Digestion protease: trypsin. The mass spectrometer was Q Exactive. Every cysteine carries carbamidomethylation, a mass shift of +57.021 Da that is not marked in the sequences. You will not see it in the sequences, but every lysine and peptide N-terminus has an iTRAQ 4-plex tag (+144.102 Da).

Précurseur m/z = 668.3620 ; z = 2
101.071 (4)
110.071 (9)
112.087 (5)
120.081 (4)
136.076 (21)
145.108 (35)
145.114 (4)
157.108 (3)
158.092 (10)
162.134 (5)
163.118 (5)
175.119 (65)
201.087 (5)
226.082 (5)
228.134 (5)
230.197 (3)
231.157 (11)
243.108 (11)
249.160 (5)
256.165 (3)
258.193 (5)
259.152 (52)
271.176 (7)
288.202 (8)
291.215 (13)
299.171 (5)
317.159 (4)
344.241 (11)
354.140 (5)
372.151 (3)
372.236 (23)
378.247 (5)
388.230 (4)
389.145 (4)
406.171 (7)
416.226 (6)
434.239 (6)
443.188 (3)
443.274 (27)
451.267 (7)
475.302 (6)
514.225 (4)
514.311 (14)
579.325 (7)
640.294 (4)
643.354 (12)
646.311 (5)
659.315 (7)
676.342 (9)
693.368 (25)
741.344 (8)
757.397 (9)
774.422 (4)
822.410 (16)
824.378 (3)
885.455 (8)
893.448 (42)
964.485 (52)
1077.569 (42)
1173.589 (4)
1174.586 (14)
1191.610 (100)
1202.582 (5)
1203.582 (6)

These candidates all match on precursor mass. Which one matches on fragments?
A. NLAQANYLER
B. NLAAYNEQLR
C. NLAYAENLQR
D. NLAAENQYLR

Answer: D, NLAAENQYLR. Matches (b and y ions) = 7 for A, 10 for B, 7 for C and 16 for D.

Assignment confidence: 99%
Fragment assignments: y(1) at 175.12, y(2) at 288.20, y(3) at 451.27, y(4) at 579.33, y(5) at 693.37, y(6) at 822.41, y(7) at 893.45, y(8) at 964.49, y(9) at 1077.57, b(1) at 259.15, b(2) at 372.24, b(3) at 443.27, b(4) at 514.31, b(5) at 643.35, b(6) at 757.40, b(7) at 885.46, y(1)-H2O at 157.11, y(1)-NH3 at 158.09, y(2)-NH3 at 271.18, y(3)-NH3 at 434.24, y(5)-NH3 at 676.34, a(1) at 231.16, a(2) at 344.24, int(AE) at 201.09, int(NQ) at 243.11, int(LAA) at 256.17, int(ENQ-H2O) at 354.14, int(ENQ) at 372.15, int(NQY) at 406.17, int(AENQ) at 443.19, Imm-Q at 101.07, Imm-R-NH3 at 112.09, Imm-Y at 136.08, intact tag at 145.11